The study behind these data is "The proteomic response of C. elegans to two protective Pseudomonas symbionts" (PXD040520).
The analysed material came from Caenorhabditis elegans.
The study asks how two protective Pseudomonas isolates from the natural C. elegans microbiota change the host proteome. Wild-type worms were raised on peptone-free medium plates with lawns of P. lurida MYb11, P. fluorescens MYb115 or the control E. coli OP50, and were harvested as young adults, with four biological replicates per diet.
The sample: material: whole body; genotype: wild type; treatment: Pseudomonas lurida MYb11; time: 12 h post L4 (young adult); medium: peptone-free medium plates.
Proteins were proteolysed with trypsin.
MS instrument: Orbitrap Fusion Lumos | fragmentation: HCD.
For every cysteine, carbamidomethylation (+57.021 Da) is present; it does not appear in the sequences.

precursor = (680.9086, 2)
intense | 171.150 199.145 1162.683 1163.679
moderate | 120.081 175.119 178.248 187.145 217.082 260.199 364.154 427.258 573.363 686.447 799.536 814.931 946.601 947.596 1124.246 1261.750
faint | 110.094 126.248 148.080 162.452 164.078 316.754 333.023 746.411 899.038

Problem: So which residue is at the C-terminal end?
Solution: Lysine (K)

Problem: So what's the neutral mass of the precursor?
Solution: From (m/z − 1.00728) × 2 we get 1359.803 Da.

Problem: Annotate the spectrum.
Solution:
260.199 y(2)
573.363 y(5)
686.447 y(6)
799.536 y(7)
946.601 y(8)
1162.683 y(10)
1261.750 y(11)
199.145 b(2)
171.150 a(2)
217.082 int SE
364.154 int SEF
427.258 int ILAE
120.081 Imm-F
947.596 y(8) 13C

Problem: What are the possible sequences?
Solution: VVSEFILAELLK 0.99

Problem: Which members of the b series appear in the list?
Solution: b2.